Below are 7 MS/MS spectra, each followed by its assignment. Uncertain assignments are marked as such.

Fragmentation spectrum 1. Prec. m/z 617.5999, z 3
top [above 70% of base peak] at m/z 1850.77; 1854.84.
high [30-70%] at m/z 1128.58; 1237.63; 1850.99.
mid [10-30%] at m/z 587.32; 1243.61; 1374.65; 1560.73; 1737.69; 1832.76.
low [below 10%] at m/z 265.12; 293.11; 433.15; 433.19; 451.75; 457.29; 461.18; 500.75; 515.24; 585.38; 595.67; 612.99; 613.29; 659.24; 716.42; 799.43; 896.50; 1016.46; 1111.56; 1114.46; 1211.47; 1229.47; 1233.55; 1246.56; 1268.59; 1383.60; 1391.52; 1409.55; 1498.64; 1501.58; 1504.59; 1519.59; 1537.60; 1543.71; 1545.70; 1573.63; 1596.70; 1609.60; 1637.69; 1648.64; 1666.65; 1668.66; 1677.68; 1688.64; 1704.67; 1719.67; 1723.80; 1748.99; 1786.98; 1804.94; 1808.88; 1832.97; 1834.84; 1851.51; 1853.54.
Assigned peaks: y12 = 1409.55, y13 +Q = 1537.60, y14 +E = 1666.65, y15 +A = 1737.69, b9 = 1114.46, b10 +D = 1229.47, b14 = 1573.63, b15 +M = 1704.67, y12-H2O = 1391.52, y13-H2O = 1519.59, y14-H2O = 1648.64, y15-H2O = 1719.67, b10-H2O = 1211.47, p = 1850.77
Ranked matches:
* LAEQAERYDDMAAAMK with a potassium ion in place of a proton (+37.956 Da) (unlocalised), probability 40%
Neutral mass: 1849.778 Da

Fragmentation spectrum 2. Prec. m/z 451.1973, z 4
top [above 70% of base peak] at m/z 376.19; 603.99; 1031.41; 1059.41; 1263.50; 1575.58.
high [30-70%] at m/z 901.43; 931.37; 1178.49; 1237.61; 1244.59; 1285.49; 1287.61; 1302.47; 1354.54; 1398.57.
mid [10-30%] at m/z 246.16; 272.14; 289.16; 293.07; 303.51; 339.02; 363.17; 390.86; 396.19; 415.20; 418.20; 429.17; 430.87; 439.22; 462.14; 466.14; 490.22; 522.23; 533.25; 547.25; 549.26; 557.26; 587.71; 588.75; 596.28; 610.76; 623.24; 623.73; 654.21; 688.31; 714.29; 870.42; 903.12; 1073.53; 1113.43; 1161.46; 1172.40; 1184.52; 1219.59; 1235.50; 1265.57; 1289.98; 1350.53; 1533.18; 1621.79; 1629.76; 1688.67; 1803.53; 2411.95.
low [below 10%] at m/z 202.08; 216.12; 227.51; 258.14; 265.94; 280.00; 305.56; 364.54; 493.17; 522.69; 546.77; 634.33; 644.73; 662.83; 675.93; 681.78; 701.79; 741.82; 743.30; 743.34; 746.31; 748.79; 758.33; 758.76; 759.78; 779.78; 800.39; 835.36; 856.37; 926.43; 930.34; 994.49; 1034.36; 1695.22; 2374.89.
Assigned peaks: y2 +NR = 289.16, y3 +S = 376.19, y5 +GY = 596.28, y6 +F = 743.34, y10 = 1302.47, y12 +SW = 1575.58, y13 +I = 1688.67, b8 = 1059.41, b10 +FG = 1263.50, y2-NH3 = 272.14, y4-NH3 = 522.23, y6-H2O²⁺ = 363.17, y12-NH3²⁺ = 779.78, a8 = 1031.41, a10 = 1235.50
Ranked matches:
* LISWYDNEFGYSNR with a potassium ion in place of a proton (+37.956 Da) (unlocalised), probability 90%
Neutral mass: 1800.760 Da

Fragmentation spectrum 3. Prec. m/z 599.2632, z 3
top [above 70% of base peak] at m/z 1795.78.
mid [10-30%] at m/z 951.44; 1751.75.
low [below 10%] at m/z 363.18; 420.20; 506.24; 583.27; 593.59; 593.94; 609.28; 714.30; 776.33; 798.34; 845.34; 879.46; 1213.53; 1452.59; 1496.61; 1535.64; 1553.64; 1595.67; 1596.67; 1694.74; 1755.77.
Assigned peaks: y3 +GMR = 363.18, y4 +G = 420.20, y5 +Y = 583.27, y6 +M = 714.30, y7 +M = 845.34, y13 = 1496.61, y14 +V = 1595.67, y14²⁺ = 798.34, y15 +V = 1694.74, b9 = 951.44, b11 +MM = 1213.53, p-NH3³⁺ = 593.59, p = 1795.78
Ranked matches:
* TVVGQITVDMMYGGMR and a calcium ion in place of two protons (+37.947 Da), position not fixed by the fragments, probability 90%
Neutral mass: 1794.768 Da

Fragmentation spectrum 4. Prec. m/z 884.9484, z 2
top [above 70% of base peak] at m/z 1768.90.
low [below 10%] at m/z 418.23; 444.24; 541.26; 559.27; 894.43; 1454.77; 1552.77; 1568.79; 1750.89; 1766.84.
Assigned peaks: y8 = 894.43, y13 = 1454.77, y14-NH3 = 1552.77, p = 1768.90
Ranked matches:
* AQDYGVLKADEGISFR, probability 60%
Neutral mass: 1767.882 Da

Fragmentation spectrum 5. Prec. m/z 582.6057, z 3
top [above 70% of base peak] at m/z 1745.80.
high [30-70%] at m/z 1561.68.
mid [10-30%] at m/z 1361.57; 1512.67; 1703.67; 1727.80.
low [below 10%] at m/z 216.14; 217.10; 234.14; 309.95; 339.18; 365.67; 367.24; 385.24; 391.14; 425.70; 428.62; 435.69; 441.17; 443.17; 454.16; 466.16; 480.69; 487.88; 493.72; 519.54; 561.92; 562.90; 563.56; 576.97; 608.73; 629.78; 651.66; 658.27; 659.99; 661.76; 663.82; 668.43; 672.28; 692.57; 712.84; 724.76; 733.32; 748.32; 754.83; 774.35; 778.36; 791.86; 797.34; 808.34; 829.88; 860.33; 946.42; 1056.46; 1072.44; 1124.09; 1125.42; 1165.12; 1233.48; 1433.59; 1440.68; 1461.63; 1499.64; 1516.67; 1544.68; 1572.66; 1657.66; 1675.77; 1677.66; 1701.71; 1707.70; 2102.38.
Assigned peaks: -
Ranked matches: none found
Neutral mass: 1744.795 Da

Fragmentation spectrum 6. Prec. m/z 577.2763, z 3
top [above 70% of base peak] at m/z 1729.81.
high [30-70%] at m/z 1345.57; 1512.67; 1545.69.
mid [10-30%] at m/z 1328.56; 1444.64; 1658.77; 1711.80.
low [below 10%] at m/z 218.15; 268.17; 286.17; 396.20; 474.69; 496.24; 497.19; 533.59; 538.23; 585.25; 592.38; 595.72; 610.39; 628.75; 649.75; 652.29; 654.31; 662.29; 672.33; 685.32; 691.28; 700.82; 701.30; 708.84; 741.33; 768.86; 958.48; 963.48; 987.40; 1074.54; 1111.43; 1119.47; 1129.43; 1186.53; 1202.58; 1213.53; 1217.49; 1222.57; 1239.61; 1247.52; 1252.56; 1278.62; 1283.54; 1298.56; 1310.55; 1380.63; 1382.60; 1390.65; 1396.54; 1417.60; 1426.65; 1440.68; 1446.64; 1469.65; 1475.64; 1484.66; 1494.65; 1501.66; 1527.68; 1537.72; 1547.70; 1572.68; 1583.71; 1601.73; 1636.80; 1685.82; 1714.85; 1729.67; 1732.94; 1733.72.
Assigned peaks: y2 +AK = 218.15, y9 = 1119.47, y11 +PE = 1345.57, y12 +V = 1444.64, y13 +T = 1545.69, y14 +L = 1658.77, b3 +ALT = 286.17, b13 = 1512.67, b14 +A = 1583.71, y11-NH3 = 1328.56, y13-H2O = 1527.68, b3-H2O = 268.17, b13-H2O = 1494.65, p = 1729.81
Ranked matches:
* ALTVPELTQQMFDAK, carrying a calcium ion in place of two protons (+37.947 Da) at an undetermined site, probability 80%
Neutral mass: 1728.807 Da

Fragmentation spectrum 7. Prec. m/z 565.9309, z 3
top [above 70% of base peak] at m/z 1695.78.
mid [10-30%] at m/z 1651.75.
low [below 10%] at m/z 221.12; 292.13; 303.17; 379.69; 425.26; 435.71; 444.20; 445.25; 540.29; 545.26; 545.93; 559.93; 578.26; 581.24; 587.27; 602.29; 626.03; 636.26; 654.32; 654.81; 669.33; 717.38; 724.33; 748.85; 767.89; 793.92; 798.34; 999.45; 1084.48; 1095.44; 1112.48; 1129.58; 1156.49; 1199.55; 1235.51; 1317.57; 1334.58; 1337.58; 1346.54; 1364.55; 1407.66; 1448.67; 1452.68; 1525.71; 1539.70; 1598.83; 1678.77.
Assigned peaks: y3 +HLR = 425.26, y4 +D = 540.29, y5 +E = 669.33, y9 = 1235.51, y10 +V = 1334.58, y11²⁺ +L = 724.33, b9 = 1156.49, p-H2O³⁺ = 559.93, p = 1695.78
Ranked matches:
* TFLVWVNEEDHLR, carrying a calcium ion in place of two protons (+37.947 Da) at an undetermined site, probability 40%
Neutral mass: 1694.771 Da

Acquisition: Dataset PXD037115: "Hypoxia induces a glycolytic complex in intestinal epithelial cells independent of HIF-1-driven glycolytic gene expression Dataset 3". The sample was prepared from Homo sapiens. The study asks how hypoxia promotes glycolysis beyond HIF-1-driven transcription of glycolytic enzymes. Rate-limiting glycolytic enzymes were immunoprecipitated from Caco-2 intestinal epithelial cells kept in normoxia or hypoxia (1% O2), and their interactomes were analysed by mass spectrometry. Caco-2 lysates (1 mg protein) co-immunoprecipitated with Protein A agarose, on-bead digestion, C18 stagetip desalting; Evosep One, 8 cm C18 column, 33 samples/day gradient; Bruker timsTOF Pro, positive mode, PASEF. The proteins had been digested by trypsin. Fragments with a clear isotope pattern were recalculated as singly charged ions.